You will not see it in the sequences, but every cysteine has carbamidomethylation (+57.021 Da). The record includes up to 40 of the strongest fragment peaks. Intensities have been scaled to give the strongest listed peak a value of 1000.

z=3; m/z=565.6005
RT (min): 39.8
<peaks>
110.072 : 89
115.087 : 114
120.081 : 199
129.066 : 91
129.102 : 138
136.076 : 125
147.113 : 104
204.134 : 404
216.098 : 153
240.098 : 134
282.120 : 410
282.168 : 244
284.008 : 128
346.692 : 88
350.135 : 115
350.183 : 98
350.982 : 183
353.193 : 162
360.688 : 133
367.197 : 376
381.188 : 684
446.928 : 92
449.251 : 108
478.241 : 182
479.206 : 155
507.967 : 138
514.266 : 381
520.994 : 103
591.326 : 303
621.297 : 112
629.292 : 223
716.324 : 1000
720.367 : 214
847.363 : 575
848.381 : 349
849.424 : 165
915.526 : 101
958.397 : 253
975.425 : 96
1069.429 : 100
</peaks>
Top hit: GSHVPLEQMSDFYGK (prob. 99%)
Calculated mass: 1693.7770 Da; Mass error: +1.6 ppm; Share of listed intensity explained: 72%; Cleavages seen: 12 of 14; From protein: 5'-nucleotidase domain-containing protein 3 (NT5DC3, Q86UY8); Order not fixed by the main ion series: G1-H3
Identified fragments: 110.072 imm. H | 120.081 imm. F | 129.102 y1-H2O | 136.076 imm. Y | 147.113 y1 | 204.134 y2 | 282.120 b3 | 350.135 int(SDF) | 353.193 a4 | 360.688 b7++ | 367.197 y3 | 381.188 b4 | 478.241 b5 | 479.206 y8-H2O++ | 514.266 y4 | 591.326 b6 | 629.292 y5 | 716.324 y6 | 720.367 b7 | 847.363 y7 | 958.397 y8-NH3 | 975.425 y8

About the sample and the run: This one is from Homo sapiens. How were the ions fragmented? By HCD.